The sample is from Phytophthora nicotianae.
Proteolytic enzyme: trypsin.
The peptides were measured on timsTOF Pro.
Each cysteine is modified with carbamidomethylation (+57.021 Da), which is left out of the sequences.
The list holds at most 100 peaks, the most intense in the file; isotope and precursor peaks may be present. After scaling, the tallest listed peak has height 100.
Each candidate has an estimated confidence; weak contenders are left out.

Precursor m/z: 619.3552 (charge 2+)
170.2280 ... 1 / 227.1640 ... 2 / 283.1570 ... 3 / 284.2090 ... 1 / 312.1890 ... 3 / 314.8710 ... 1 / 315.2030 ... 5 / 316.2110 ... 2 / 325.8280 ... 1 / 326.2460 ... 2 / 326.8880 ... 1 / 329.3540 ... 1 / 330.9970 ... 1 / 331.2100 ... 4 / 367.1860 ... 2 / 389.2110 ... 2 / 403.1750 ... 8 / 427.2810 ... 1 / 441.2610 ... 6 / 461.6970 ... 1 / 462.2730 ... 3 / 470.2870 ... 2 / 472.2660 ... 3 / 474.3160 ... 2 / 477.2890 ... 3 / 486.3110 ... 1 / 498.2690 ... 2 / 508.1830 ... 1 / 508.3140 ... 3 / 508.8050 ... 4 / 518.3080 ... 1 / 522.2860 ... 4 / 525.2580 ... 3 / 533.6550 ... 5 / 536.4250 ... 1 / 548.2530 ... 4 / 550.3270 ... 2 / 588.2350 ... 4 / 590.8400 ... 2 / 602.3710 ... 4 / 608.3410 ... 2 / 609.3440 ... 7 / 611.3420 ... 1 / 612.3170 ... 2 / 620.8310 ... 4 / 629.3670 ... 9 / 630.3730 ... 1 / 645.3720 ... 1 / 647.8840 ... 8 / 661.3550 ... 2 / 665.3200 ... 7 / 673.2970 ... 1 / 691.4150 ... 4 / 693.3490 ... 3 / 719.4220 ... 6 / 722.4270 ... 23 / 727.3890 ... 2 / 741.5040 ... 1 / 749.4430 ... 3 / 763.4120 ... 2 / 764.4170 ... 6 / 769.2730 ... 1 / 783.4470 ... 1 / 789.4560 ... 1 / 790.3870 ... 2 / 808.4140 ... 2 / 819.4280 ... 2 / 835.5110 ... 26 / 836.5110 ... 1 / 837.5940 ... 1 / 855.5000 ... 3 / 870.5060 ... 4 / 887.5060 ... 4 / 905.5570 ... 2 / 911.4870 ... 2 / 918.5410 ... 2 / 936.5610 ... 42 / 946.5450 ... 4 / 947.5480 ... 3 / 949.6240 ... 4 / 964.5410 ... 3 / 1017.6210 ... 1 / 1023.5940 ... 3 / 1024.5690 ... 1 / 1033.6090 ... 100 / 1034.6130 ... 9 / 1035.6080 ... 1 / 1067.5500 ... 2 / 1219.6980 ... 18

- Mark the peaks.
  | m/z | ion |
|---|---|
| 315.20 | y3 |
| 462.27 | y4 |
| 498.27 | b5-H2O |
| 590.84 | y10²⁺ |
| 609.34 | y5 |
| 629.37 | b6 |
| 630.37 | b6 isotope |
| 722.43 | y6 |
| 835.51 | y7 |
| 836.51 | y7 isotope |
| 918.54 | y8-H2O |
| 936.56 | y8 |
| 1033.61 | y9 |
| 1034.61 | y9 isotope |
| 1035.61 | y9 2nd isotope |

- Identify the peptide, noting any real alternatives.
  GFPTILFFPAK
Confidence: 0.99